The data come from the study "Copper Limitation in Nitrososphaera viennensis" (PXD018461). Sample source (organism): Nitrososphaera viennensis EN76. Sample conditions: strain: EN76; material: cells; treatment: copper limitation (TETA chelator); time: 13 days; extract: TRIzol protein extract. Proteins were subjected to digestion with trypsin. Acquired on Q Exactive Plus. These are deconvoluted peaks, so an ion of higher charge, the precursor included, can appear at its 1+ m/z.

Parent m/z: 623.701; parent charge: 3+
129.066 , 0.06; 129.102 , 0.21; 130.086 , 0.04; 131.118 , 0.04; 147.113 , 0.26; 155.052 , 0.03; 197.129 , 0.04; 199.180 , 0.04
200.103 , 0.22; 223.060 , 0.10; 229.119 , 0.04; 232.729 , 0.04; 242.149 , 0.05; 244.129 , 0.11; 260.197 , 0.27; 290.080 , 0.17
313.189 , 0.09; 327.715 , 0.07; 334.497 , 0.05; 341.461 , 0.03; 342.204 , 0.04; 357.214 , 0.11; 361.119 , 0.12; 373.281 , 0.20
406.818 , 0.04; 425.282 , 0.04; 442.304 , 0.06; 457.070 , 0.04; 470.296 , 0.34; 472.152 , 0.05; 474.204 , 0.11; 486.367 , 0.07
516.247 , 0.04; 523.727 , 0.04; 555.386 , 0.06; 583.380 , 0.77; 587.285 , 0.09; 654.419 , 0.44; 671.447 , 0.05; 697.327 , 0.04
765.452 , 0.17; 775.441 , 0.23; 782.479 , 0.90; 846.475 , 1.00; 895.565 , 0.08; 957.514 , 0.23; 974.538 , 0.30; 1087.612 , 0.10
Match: KDIILAQLQAC(cam)EILLK, almost certain, 99%
Mods: carbamidomethylation on C11
Matched intensity: 90%
Backbone bonds with an ion: 13 of 15
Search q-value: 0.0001
From protein: Uncharacterized protein (NVIE_003580, A0A060HGT2)
Position in protein: 42-57
Protein's organism: Nitrososphaera viennensis
Neutral mass: 1868.081 Da
Residues whose order the peaks leave open: K1-D2, C11-E12
Fragment annotation:
147.113 → y1
260.197 → y2
373.281 → y3
486.367 → y4
775.441 → y6
846.475 → y7
974.538 → y8
1087.612 → y9
244.129 → b2
357.214 → b3
470.296 → b4
583.380 → b5
654.419 → b6
327.715 → b6²⁺
782.479 → b7
895.565 → b8
129.102 → y1-H2O
130.086 → y1-NH3
957.514 → y8-NH3
765.452 → b7-NH3
442.304 → a4
555.386 → a5
200.103 → int AQ
229.119 → int DI
242.149 → int QL
290.080 → int C(cam)E
313.189 → int LAQ
342.204 → int DII
361.119 → int AC(cam)E
474.204 → int AC(cam)EI
516.247 → int C(cam)EIL